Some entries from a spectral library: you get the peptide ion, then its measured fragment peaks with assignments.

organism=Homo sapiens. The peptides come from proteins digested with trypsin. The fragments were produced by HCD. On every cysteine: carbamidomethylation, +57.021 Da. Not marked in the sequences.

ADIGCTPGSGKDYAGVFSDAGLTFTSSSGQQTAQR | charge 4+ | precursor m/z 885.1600
244.0924 8 DAG internal
249.1226 23 TF internal
254.1493 18
256.1290 9 TPG internal
258.1081 6
272.1598 16 a3
300.1546 18 b3
302.5004 9
303.1774 29 y2
312.1553 5
319.1062 7 GCT internal
331.1426 11 IGC internal
332.1244 11
332.1594 12 TFT-H2O internal
341.1439 7
343.1605 5 TPGS internal
350.1338 11 DYA internal
350.1698 7 TFT internal
357.1554 5
357.1755 32 b4
361.0609 5
374.2146 41 y3
389.1461 10
398.1995 8
401.1782 6 SGQQ internal
404.1217 7
414.1622 6
419.2250 6 GLTF internal
426.1965 7
427.2285 7 PGSGK internal
444.2082 7
475.2621 68 y4
478.1911 7
488.2096 7
491.2173 7
505.1676 6
506.2227 13
509.2336 16
517.2064 19 b5
527.2451 18
535.2119 6
585.3097 7 y5-H2O
586.2957 7 y5-NH3
590.2575 11 a6
591.2729 9
600.2415 10 b6-H2O
603.3189 44 y5
618.2556 30 b6
640.2978 6 y12-H2O++
643.3021 5
648.2979 5
656.2911 9
674.3139 9
705.3148 13
731.3804 37 y6
758.4177 9
771.3678 9 y7-NH3
776.3525 23
788.3988 100 y7
794.3719 7
795.3860 10
806.3745 6
833.3732 11
849.3925 6
858.5205 9
875.4313 89 y8
904.4570 8
915.4352 6
926.4399 7
932.4471 35
945.4385 7 y9-NH3
962.4661 88 y9
1013.4796 11
1013.9388 7 b21++
1033.4904 10
1049.4949 93 y10
1079.5117 8
1133.5125 9 y11-NH3
1150.5397 75 y11
1153.5209 6
1159.5048 7 b12
1236.5751 6
1281.5730 9
1297.6088 30 y12
1309.5607 9
1310.5682 23
1381.6493 7
1393.5897 8 b14
1398.6523 25 y13
1409.6117 11
1423.6510 9
1510.6829 7
1549.6835 7 b16
1550.6949 11 b16 isotope
1623.7356 7
2967.6086 6
3298.4744 6
Confidence: 0.99